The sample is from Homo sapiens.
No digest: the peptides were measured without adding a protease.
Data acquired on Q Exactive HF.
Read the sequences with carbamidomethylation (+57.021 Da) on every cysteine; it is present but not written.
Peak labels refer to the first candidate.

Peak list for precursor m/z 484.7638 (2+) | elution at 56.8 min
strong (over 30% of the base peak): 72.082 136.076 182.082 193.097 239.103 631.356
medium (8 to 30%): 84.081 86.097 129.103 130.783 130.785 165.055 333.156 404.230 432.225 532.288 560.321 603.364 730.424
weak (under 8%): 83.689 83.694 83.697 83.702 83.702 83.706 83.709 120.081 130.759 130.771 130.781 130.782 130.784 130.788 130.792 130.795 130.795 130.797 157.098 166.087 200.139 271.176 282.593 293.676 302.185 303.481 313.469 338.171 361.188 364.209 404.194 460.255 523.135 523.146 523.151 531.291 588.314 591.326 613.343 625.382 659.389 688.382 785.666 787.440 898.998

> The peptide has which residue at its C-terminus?
Y (tyrosine).

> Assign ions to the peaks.
182.082 (y1 +Y); 239.103 (y2 +G); 338.171 (y3 +V); 200.139 (b2 +AK); 271.176 (b3 +A); 532.288 (b6 +GGF); 631.356 (b7 +V); 730.424 (b8 +V); 787.440 (b9 +G); 613.343 (b7-H2O); 603.364 (a7); 129.103 (VG-CO internal); 157.098 (VG internal); 333.156 (AGGF internal); 361.188 (GGFV internal); 72.082 (immonium V); 84.081 (immonium K-NH3); 120.081 (immonium F); 136.076 (immonium Y)

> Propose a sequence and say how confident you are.
AKAGGFVVGY
Certainty: 99%
Lower-ranked matches: none in contention

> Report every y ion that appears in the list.
y1, y2 and y3.